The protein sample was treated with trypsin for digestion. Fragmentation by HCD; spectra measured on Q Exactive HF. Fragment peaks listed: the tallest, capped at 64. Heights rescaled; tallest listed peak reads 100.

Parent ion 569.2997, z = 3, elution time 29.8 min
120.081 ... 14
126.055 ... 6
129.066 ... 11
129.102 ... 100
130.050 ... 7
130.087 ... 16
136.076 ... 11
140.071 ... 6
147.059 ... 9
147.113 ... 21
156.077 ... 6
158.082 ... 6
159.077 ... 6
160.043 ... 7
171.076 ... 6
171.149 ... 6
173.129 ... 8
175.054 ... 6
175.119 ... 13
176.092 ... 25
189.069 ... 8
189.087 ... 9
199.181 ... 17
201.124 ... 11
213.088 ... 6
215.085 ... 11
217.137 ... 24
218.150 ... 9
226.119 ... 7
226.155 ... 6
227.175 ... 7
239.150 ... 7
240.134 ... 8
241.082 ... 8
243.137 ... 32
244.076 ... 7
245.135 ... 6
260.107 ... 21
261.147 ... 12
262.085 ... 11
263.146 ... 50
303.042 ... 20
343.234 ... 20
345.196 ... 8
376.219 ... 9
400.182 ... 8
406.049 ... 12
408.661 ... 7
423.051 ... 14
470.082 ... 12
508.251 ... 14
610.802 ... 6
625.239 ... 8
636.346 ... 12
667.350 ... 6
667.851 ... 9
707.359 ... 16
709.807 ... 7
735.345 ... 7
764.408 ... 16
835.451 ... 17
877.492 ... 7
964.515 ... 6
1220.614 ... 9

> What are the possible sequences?
AGMIIDNGVKTTEASAK (confident)

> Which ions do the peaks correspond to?
129.102: y1-H2O | 147.113: y1 | 260.107: b3 | 835.451: y8 | 707.359: y7 | 130.087: y1-NH3 | 201.124: y2-NH3 | 129.066: b2 | 218.150: y2 | 1220.614: y12 | 667.851: y13(2+) isotope | 376.219: y4 | 667.350: y13(2+)

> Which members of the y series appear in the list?
y1, y2, y4, y7, y8, y12 and y13.

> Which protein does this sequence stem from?
Cell migration-inducing and hyaluronan-binding protein (CEMIP, Q8WUJ3), residues 735 to 751.

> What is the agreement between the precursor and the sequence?
Error in ppm: +3.3 (calculated m/z 569.2978).